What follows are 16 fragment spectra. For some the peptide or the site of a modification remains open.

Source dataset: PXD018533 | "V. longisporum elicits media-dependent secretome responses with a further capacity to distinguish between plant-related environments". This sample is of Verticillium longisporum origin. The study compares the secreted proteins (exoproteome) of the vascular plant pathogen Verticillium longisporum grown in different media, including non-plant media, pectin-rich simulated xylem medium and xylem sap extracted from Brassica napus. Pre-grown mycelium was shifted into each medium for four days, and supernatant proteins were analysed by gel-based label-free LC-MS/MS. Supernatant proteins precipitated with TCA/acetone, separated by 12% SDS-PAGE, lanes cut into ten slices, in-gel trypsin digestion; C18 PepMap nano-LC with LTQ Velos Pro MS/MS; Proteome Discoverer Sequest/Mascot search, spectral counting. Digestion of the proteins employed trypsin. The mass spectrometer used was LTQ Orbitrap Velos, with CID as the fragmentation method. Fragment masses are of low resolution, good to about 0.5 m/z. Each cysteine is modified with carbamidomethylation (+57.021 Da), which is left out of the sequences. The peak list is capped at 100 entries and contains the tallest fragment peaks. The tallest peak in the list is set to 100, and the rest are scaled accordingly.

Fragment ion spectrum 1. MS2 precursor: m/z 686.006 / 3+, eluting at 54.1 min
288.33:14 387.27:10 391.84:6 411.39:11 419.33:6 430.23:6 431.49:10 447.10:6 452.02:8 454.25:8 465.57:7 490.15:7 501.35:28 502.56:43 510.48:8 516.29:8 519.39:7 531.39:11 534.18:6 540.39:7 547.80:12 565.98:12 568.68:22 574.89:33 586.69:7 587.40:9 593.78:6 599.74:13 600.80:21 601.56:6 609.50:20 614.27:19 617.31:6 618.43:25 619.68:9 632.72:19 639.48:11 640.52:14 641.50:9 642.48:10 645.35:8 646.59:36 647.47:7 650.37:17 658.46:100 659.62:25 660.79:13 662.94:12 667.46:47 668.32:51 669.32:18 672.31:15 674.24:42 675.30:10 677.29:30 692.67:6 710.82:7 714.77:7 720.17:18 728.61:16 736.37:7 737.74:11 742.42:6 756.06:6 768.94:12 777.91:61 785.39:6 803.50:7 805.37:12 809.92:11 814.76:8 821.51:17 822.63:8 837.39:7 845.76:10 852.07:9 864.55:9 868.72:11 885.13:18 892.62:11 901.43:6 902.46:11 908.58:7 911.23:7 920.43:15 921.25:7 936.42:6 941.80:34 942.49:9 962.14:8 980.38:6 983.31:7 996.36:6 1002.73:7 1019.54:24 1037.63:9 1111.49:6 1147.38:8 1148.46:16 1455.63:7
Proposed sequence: TPFTW(diox)GPTVESYGVDVLR [0.85]
Modifications: dioxidation on W5
Backbone bonds with an ion: 13 of 17
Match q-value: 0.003
Stretches of unproven order: T1-T4, W5-G6
Ion assignments:
288.33: y2
387.27: y3
411.39: y7^2
419.33: a4
447.10: b4
501.35: b9-H2O^2
502.56: y4
510.48: b9^2 or y9-H2O^2
519.39: y9^2
565.98: b10-H2O^2
574.89: b10^2
609.50: b11-H2O^2
618.43: b11^2
619.68: y11^2
640.52: y6-H2O
658.46: y6
659.62: y6 isotope
668.32: y12^2
728.61: b13^2
768.94: b14-H2O^2
777.91: b14^2
803.50: y7-H2O
805.37: y14^2
821.51: y7
822.63: y7 isotope
885.13: b16^2
902.46: b8-H2O
908.58: y8
920.43: b8
921.25: b8 isotope
941.80: b17^2
1019.54: b9
1037.63: y9
1148.46: b10
1455.63: b13

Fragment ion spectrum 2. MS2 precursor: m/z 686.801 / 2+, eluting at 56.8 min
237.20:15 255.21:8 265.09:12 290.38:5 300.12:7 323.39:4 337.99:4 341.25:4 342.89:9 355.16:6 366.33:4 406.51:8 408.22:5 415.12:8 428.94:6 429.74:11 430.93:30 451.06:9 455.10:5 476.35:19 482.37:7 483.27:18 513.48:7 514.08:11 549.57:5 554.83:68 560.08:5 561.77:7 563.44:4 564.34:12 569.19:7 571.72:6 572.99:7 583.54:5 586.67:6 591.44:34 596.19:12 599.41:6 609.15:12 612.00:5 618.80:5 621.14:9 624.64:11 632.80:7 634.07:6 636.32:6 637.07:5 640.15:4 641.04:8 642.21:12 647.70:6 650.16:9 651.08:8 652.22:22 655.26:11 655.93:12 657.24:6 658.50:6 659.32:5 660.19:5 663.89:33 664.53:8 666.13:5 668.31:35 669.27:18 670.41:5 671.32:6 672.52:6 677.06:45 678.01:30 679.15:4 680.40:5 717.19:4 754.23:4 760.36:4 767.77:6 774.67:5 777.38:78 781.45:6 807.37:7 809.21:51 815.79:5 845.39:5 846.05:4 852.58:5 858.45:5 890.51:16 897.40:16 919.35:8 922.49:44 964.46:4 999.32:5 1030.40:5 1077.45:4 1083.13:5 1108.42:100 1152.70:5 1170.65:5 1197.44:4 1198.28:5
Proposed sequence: TYW(diox)IWDWDR [0.70] / TYWIW(diox)DWDR [0.20]
The peaks do not settle the modification site.
Ion assignments for the leading candidate:
237.20: a2
265.09: b2
290.38: y2
476.35: y3
483.27: b3
554.83: y7^2
591.44: y4
596.19: b4
760.36: y5-NH3
777.38: y5
890.51: y6
897.40: b6
1108.42: y7

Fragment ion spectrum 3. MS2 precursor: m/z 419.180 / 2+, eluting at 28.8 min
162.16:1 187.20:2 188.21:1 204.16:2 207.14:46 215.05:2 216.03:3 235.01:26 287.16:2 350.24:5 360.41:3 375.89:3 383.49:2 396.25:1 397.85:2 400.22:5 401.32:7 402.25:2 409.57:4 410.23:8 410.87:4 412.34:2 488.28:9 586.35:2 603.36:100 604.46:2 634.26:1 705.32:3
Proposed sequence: SFDFHAN [0.99]
Modifications: none
Backbone bonds with an ion: 5 of 6
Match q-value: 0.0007
Stretches of unproven order: F4-H5
Ion assignments:
204.16: y2
207.14: a2
235.01: b2
350.24: b3
375.89: y6^2
410.23: parent-H2O^2
488.28: y4
603.36: y5
604.46: y5 isotope
705.32: b6

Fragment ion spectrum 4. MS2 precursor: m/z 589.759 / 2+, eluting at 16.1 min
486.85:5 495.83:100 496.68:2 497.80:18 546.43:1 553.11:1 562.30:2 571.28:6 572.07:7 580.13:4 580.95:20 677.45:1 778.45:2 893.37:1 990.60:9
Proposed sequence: STPDTCDNIR [0.99]
Modifications: only the fixed ones
Backbone bonds with an ion: 2 of 9
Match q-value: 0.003
Stretches of unproven order: S1-T2, P3-D4, T5-R10
Ion assignments:
486.85: y8-H2O^2
495.83: y8^2
580.95: parent-H2O^2
778.45: y6
990.60: y8

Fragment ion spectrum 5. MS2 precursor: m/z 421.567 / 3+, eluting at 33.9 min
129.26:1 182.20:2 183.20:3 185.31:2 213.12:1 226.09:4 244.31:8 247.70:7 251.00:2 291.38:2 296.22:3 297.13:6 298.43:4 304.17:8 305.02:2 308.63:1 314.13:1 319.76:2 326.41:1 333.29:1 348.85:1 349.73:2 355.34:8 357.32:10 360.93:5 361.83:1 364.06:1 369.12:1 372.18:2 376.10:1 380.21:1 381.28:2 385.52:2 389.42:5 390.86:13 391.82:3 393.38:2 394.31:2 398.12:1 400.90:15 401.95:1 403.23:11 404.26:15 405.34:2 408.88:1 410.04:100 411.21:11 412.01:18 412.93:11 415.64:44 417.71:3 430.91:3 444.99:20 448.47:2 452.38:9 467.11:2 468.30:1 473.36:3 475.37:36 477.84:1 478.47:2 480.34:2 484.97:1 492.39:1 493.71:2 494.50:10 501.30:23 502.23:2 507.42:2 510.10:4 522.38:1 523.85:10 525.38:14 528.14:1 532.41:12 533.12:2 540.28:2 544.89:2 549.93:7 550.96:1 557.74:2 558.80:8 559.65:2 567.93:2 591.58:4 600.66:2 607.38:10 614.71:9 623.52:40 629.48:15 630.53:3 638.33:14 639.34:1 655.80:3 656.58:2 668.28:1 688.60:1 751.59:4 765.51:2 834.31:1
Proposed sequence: QANN(deam)GGLLHLPK [0.95]
Modifications: deamidation on N4
Backbone bonds with an ion: 9 of 11
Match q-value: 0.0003
Stretches of unproven order: N4-G5, P11-K12
Ion assignments:
183.20: b2-NH3
244.31: y2
247.70: y4^2
296.22: b3-H2O
297.13: b3-NH3
355.34: y10^3
357.32: y3
360.93: y6^2
389.42: y7^2
415.64: parent-H2O^3
444.99: b9-H2O^2
475.37: y9^2
494.50: y4
501.30: b10-H2O^2
525.38: b6-H2O
532.41: y10^2
567.93: y11^2
607.38: y5
638.33: b7-H2O
639.34: b7-H2O isotope

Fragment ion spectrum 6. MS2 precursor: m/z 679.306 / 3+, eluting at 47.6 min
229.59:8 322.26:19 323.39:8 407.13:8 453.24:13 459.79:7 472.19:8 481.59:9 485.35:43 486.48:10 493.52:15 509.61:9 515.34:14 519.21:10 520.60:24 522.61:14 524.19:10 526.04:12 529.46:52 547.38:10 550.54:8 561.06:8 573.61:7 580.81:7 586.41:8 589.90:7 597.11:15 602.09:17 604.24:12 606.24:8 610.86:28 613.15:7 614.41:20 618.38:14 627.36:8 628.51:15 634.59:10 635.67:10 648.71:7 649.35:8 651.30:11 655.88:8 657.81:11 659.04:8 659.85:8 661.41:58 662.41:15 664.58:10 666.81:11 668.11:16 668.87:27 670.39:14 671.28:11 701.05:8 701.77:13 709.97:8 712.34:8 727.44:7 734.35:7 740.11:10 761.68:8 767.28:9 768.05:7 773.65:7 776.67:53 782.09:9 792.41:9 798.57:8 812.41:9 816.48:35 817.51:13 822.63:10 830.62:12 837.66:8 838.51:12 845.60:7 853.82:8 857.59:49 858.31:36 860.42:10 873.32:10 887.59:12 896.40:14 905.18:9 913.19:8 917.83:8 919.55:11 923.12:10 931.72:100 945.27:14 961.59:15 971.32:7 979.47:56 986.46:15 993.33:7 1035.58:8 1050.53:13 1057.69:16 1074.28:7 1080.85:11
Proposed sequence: THAE(me)AFSDIAYDSEYFR [0.85]
Modifications: methylation on E4
Backbone bonds with an ion: 8 of 16
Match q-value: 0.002
Stretches of unproven order: T1-E4, A5-I9, D12-S13
Ion assignments:
322.26: y2
453.24: b4
485.35: y3
486.48: y3 isotope
526.04: y8^2
529.46: b10^2
610.86: b11^2
614.41: y4
776.67: b14^2
792.41: y13^2
816.48: y6
817.51: y6 isotope
858.31: b15^2
931.72: b16^2
979.47: y7
986.46: b9
1050.53: y8

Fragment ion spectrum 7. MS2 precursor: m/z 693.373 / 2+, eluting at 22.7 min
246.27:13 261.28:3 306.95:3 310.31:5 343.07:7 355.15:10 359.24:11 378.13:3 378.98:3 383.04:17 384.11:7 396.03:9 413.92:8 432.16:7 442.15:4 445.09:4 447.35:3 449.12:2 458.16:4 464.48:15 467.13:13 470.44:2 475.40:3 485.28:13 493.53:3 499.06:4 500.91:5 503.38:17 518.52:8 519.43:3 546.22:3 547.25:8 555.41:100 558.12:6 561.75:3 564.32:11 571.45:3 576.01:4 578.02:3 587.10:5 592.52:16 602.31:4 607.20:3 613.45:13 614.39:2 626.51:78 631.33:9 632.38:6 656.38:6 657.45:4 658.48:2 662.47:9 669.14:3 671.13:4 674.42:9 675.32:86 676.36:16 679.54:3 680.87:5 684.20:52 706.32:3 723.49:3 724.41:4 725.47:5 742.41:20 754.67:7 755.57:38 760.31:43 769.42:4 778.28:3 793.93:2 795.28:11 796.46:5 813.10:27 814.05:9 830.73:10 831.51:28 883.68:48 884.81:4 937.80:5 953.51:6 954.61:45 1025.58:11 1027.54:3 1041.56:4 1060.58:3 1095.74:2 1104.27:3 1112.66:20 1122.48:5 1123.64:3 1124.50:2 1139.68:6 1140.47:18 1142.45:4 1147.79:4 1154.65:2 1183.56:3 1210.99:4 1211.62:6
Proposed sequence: TTASAAQQ(deam)APVIAR [0.95]
Modifications: deamidation on Q8
Backbone bonds with an ion: 10 of 13
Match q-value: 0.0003
Stretches of unproven order: P10-V11, I12-A13
Ion assignments:
246.27: y2 or a3
359.24: y3
475.40: a6
485.28: b6-H2O
503.38: b6
555.41: y5
592.52: y12^2
613.45: b7-H2O
626.51: y6
631.33: b7
684.20: parent-H2O^2
742.41: b8-H2O
755.57: y7
760.31: b8
831.51: b9
883.68: y8
884.81: y8 isotope
954.61: y9
1025.58: y10
1027.54: b11
1095.74: y11-NH3
1112.66: y11
1211.62: b13

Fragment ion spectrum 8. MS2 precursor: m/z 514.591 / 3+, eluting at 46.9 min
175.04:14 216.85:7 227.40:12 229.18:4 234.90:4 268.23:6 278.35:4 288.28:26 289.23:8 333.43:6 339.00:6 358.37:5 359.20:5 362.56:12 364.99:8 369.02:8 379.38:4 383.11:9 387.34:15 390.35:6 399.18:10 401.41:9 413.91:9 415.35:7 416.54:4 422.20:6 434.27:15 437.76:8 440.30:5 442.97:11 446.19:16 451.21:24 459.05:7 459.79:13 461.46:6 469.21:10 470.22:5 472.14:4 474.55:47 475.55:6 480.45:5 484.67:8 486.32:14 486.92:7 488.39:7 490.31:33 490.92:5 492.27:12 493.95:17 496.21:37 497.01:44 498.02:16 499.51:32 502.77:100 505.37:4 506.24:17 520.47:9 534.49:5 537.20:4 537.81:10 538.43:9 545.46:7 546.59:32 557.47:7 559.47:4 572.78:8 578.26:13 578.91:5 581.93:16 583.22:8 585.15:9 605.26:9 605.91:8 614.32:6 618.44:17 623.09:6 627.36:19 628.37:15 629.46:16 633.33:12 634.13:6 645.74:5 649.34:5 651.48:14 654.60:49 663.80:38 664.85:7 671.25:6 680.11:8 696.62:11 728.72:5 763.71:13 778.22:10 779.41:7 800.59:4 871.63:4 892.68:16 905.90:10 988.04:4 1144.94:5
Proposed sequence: DTYASIQW(diox)ASVLR [0.90]
Modifications: dioxidation on W8
Backbone bonds with an ion: 11 of 12
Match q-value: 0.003
Stretches of unproven order: D1-T2
Ion assignments:
175.04: y1
288.28: y2
387.34: y3
390.35: b7^2
446.19: y7^2
451.21: b4
474.55: y4
475.55: y4 isotope
490.31: b8-H2O^2
499.51: b8^2
502.77: y8^2
538.43: b5
545.46: y5
546.59: y9^2
578.26: b10^2
581.93: y10^2
633.33: b6-H2O
634.13: b6-H2O isotope
651.48: b6
654.60: y11-H2O^2
663.80: y11^2

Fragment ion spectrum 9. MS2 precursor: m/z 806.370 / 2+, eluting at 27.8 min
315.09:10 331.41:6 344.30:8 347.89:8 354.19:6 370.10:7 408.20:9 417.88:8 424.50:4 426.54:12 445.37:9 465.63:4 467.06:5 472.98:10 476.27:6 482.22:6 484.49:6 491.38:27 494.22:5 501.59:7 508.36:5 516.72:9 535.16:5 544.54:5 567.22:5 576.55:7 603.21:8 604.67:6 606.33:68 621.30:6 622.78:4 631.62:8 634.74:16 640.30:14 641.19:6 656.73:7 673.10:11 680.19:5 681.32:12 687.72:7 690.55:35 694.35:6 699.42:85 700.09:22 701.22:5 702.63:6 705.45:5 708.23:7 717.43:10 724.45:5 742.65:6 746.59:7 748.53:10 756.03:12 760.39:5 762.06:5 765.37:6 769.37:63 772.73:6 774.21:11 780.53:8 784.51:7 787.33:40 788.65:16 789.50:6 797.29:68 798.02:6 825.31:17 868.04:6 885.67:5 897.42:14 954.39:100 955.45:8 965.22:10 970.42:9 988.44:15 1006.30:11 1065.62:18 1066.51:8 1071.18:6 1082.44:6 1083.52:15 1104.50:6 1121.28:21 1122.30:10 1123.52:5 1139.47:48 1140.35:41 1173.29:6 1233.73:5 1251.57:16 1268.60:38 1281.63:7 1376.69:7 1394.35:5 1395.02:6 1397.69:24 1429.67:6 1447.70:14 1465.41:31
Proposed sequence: TLEQGQ(deam)GQYDCLAK [0.95] / TLEQ(deam)GQGQYDCLAK [0.05]
The peaks do not settle the modification site.
Modifications: deamidation on Q6
Backbone bonds with an ion: 11 of 13
Organism: Verticillium longisporum
Stretches of unproven order: Q4-G5, L12-A13
Ion assignments for the leading candidate:
331.41: y3
344.30: b3
491.38: y4
606.33: y5
634.74: y11^2
640.30: b6-H2O
690.55: y12-H2O^2
699.42: y12^2
756.03: y13^2
769.37: y6
797.29: parent-H2O^2
825.31: b8-H2O
897.42: y7
954.39: y8
955.45: y8 isotope
988.44: b9-H2O
1006.30: b9
1083.52: y9
1104.50: b10-NH3
1121.28: b10
1122.30: b10 isotope
1251.57: y11-NH3
1268.60: y11
1281.63: b11
1376.69: b12-H2O
1397.69: y12
1447.70: b13-H2O
1465.41: b13

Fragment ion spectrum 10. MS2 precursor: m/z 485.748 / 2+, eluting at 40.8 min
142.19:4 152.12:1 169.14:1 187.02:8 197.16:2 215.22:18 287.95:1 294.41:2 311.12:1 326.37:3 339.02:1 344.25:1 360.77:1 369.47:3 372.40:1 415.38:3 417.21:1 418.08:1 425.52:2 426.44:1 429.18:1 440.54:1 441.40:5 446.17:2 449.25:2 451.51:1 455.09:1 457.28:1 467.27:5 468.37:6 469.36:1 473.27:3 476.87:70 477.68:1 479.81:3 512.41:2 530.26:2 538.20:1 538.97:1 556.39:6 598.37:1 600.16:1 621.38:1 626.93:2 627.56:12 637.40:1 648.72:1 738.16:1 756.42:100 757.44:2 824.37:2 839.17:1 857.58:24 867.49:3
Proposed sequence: ITQ(deam)ADFFK [0.99]
Modifications: deamidation on Q3
Backbone bonds with an ion: 5 of 7
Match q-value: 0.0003
Organism: Verticillium longisporum
Stretches of unproven order: F6-K8
Ion assignments:
197.16: b2-H2O
215.22: b2
326.37: b3-H2O
415.38: b4
441.40: y3
476.87: parent-H2O^2
512.41: b5-H2O
556.39: y4
627.56: y5
756.42: y6
757.44: y6 isotope
857.58: y7

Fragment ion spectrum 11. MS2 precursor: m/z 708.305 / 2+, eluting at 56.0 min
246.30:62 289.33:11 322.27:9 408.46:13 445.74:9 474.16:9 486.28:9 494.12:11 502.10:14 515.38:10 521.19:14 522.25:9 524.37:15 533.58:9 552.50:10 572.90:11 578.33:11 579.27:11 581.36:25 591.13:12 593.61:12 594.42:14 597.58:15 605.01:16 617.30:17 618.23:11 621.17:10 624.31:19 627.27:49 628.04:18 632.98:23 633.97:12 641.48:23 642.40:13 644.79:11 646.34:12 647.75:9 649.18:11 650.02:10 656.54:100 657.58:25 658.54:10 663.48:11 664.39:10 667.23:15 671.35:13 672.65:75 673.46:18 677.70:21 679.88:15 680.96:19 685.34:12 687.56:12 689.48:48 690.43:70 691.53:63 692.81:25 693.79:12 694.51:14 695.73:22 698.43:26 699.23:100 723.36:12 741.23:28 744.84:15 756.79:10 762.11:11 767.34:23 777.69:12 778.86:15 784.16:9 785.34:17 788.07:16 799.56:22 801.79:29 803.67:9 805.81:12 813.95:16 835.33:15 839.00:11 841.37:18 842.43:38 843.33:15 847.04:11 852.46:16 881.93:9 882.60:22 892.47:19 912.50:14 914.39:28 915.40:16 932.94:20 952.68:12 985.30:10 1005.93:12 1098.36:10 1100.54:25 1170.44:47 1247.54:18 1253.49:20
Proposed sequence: APFWDW(diox)GYDAR [0.75] / APFW(diox)DWGYDAR [0.10]
The peaks do not settle the modification site.
Ion assignments for the leading candidate:
246.30: y2
524.37: y4
581.36: y5
617.30: b5
672.65: y10^2
699.23: parent-H2O^2
799.56: y6
835.33: b6
892.47: b7
914.39: y7
915.40: y7 isotope
1100.54: y8
1170.44: b9
1247.54: y9

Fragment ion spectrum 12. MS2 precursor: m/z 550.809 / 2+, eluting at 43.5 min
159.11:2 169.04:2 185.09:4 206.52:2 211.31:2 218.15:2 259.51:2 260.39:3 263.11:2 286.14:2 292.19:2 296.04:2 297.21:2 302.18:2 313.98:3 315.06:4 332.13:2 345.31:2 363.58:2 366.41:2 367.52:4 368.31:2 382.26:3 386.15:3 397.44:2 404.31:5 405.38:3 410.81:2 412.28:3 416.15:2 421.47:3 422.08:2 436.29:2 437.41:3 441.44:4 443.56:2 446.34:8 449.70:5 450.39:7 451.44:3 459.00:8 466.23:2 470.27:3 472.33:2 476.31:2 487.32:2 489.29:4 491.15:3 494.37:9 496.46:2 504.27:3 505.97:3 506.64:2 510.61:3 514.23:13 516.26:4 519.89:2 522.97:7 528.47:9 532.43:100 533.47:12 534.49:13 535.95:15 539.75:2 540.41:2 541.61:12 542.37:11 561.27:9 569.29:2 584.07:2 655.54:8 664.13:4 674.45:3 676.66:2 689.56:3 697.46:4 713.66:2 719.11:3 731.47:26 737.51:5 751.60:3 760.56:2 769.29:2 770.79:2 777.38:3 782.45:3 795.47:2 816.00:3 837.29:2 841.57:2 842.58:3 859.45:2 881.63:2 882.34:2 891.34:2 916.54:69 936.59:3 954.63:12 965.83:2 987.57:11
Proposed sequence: IAGQGLDWLK [0.99]
Modifications: none
Backbone bonds with an ion: 9 of 9
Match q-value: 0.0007
Stretches of unproven order: none
Ion assignments:
185.09: b2
260.39: y2
446.34: y3
459.00: y8^2
494.37: y9^2
540.41: b6
541.61: parent-H2O^2
561.27: y4
674.45: y5
731.47: y6
842.58: y7-NH3
859.45: y7
916.54: y8
936.59: b9-H2O
954.63: b9
987.57: y9

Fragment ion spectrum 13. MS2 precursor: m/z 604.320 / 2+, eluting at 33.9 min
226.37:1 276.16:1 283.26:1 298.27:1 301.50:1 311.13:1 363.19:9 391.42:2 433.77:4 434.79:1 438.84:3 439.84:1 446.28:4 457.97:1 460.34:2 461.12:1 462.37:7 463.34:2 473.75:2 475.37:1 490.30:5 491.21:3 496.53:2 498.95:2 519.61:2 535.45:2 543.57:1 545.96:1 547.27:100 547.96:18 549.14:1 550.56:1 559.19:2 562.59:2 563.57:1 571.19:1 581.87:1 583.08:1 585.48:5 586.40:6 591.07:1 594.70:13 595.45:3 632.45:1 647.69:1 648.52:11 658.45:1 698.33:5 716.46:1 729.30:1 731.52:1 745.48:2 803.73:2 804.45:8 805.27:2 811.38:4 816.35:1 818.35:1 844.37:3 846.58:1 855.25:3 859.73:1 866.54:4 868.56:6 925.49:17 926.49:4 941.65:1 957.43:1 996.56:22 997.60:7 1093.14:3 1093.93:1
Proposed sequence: IPAGGYWVSTR with an M+1 precursor [0.99]
Modifications: none
Backbone bonds with an ion: 8 of 10
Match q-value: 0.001
Stretches of unproven order: S9-R11
Ion assignments:
363.19: y3
462.37: y4
547.27: y10^2
559.19: b6
594.70: parent-H2O^2
648.52: y5
745.48: b7
811.38: y6
844.37: b8
868.56: y7
925.49: y8
926.49: y8 isotope
996.56: y9
997.60: y9 isotope

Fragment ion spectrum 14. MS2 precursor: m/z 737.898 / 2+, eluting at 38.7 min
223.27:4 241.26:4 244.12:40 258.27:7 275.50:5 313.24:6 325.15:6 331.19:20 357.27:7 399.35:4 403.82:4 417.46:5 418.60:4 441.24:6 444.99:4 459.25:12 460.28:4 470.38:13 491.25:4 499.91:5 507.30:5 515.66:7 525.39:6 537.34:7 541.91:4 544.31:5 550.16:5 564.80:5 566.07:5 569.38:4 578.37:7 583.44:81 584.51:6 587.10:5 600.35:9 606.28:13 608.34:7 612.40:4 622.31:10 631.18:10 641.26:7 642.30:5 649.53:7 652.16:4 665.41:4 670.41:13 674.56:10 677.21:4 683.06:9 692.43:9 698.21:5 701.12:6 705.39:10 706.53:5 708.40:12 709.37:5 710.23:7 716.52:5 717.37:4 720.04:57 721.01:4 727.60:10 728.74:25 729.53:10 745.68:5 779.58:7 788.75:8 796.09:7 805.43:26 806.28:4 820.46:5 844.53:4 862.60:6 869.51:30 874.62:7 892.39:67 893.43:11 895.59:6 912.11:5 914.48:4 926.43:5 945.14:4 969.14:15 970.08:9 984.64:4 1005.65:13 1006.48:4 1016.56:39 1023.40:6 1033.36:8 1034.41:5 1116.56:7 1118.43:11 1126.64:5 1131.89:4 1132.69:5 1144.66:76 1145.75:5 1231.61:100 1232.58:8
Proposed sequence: KEVLLSAGAFQSPQ [0.99]
Modifications: none
Backbone bonds with an ion: 9 of 13
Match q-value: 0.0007
Organism: Verticillium longisporum
Stretches of unproven order: K1-E2, A7-A9, P13-Q14
Ion assignments:
244.12: y2
258.27: b2
313.24: y3-H2O
331.19: y3
357.27: b3
441.24: y4-H2O
459.25: y4
460.28: y4 isotope
470.38: b4
583.44: b5
584.51: b5 isotope
606.28: y5
670.41: b6
728.74: parent-H2O^2
805.43: y8
806.28: y8 isotope
869.51: b9
892.39: y9
893.43: y9 isotope
1005.65: y10
1006.48: y10 isotope
1016.56: b10
1126.64: b11-H2O
1144.66: b11
1145.75: b11 isotope
1231.61: b12
1232.58: b12 isotope

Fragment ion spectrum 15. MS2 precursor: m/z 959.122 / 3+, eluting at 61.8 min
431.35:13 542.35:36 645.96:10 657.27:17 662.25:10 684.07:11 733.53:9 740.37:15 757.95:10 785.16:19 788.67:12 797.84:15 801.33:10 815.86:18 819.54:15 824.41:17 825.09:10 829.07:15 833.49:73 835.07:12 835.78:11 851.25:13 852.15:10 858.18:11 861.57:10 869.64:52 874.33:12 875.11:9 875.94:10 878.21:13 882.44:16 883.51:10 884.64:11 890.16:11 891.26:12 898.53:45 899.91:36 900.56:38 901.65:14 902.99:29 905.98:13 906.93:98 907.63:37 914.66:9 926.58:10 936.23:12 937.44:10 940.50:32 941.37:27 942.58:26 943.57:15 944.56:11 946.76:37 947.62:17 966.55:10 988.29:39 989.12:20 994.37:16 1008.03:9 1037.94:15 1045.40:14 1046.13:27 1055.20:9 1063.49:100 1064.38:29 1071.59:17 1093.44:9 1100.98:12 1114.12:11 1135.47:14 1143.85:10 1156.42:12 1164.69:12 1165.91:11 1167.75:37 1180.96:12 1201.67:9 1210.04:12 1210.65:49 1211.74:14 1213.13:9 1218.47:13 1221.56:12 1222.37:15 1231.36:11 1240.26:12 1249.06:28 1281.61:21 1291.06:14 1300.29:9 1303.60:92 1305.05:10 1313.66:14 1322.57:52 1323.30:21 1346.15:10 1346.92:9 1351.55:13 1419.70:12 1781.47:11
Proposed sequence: GVLPE(me)THLPLFM(ox)NDAFYDQDYFGR [0.85]
Modifications: methylation on E5 and oxidation on M12
Backbone bonds with an ion: 13 of 23
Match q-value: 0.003
Stretches of unproven order: G1-L3, P4-L8, P9-L10, F11-N13, G23-R24
Ion assignments:
431.35: b8^2
542.35: y4
657.27: y5
740.37: b13^2
833.49: b15^2
861.57: b8
869.64: y21^3
882.44: y7-H2O
883.51: y7-H2O isotope
900.56: y7
901.65: y7 isotope
902.99: y14^2
906.93: b16^2
940.50: y23^3 or b9-H2O
988.29: b17^2
1008.03: y16^2
1046.13: b18^2
1063.49: y8
1064.38: y8 isotope
1071.59: b10
1167.75: b20^2
1210.65: y9
1211.74: y9 isotope
1249.06: b21^2
1281.61: y10
1303.60: y21^2
1322.57: b22^2

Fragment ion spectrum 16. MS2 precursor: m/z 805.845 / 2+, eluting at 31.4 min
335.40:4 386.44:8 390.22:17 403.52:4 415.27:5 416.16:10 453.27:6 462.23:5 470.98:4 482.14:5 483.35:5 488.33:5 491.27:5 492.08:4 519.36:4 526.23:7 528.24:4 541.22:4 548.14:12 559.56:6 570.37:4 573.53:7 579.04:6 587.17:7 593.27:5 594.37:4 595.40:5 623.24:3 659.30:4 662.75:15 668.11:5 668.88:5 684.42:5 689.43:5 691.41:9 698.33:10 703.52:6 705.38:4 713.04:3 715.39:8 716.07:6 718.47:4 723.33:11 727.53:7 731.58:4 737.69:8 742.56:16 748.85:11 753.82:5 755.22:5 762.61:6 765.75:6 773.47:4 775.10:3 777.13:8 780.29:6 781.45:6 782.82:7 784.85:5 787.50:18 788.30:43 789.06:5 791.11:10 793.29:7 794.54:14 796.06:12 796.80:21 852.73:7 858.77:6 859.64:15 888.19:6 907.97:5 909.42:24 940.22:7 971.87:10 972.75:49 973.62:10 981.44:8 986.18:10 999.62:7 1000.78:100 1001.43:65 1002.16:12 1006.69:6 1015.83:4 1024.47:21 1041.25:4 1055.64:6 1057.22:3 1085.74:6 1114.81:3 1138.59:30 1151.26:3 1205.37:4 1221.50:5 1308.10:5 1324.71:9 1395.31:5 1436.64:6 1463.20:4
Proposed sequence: NTAWNN(deam)GEEGFNTR [0.99]
Modifications: deamidation on N6
Backbone bonds with an ion: 9 of 13
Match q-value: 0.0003
Stretches of unproven order: G7-E8, E9-F11, N12-T13
Ion assignments:
390.22: y3
519.36: y4-H2O
662.75: y11^2
698.33: y12^2
705.38: y6-H2O
723.33: y6
748.85: y13^2
796.80: parent-H2O^2
909.42: y8
1024.47: y9
1138.59: y10
1221.50: b11
1324.71: y11
1436.64: b13